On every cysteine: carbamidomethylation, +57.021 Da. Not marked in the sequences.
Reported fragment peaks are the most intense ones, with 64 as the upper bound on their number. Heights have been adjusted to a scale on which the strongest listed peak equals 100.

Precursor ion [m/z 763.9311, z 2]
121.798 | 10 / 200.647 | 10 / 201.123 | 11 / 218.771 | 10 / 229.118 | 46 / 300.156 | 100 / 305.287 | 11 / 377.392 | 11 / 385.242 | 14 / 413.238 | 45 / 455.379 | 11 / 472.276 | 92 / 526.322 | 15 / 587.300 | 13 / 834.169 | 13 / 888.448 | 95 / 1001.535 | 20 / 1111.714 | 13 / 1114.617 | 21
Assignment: DLAILLGMLDPVEK
P(correct): 0.99
Mods: none; Chemical formula: C69H119N15O21S; Monoisotopic mass: 1525.8426 Da; Mass error: +3.3 ppm; Share of listed intensity explained: 84%; Backbone bonds with an ion: 7 of 13; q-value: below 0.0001; Source protein: Peroxiredoxin-6 (Prdx6, O08709); Protein positions: 109-122; Protein's organism: Mus musculus; Neutral mass: 1525.848 Da
What each peak is: {"201.123": "a2", "229.118": "b2", "300.156": "b3", "385.242": "a4", "413.238": "b4", "472.276": "y4", "526.322": "b5", "587.300": "y5", "888.448": "y8", "1001.535": "y9", "1114.617": "y10"}

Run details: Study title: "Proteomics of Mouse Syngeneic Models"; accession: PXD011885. Sample source (organism): Mus musculus. Sample conditions: strain: MC38; tumor type: colorectal cancer; extract: membrane-enriched fraction. Peptides were produced with trypsin as the protease. The peptide ions were fragmented by HCD; the mass spectrometer was Q Exactive.